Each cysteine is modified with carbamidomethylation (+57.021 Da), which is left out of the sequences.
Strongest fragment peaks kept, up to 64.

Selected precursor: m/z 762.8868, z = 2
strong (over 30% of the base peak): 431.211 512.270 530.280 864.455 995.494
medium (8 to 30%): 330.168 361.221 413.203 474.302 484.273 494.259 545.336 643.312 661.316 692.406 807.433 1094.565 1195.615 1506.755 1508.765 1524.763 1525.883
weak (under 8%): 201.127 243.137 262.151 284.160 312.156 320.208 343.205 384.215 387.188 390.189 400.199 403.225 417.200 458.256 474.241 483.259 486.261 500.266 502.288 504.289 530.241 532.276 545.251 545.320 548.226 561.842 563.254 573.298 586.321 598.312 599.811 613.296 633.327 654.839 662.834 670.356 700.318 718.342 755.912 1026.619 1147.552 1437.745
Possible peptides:
1. SLETVMGDFAIVSR [near certain, 99%]
Mods: none; Calculated mass: 1523.7654 Da; Precursor error: -4.2 ppm; Matched intensity: 79%; Bonds covered: 12 of 13; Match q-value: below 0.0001; Protein match: Phosphoribosylformylglycinamidine synthase subunit PurL (purL, B2UP02); Precursor neutral mass: 1523.759 Da; Order taken from the database: S13-R14
Fragment matches: 262.151 (y2); 361.221 (y3); 474.302 (y4); 545.336 (y5); 692.406 (y6); 807.433 (y7); 864.455 (y8); 995.494 (y9); 1094.565 (y10); 1195.615 (y11); 598.312 (y11++); 662.834 (y12++); 1437.745 (y13); 201.127 (b2); 330.168 (b3); 431.211 (b4); 530.280 (b5); 661.316 (b6); 718.342 (b7); 343.205 (y3-H2O); 312.156 (b3-H2O); 413.203 (b4-H2O); 512.270 (b5-H2O); 643.312 (b6-H2O); 502.288 (a5); 633.327 (a6); 1524.763 (precursor)

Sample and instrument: The analysed material came from Akkermansia muciniphila ATCC BAA-835. Conditions of this sample: strain: ATCC BAA-835; treatment: monoculture; medium: BHI base medium; material: cell pellet; time: 24 h. Protease for the digest: trypsin. Recorded on timsTOF Pro.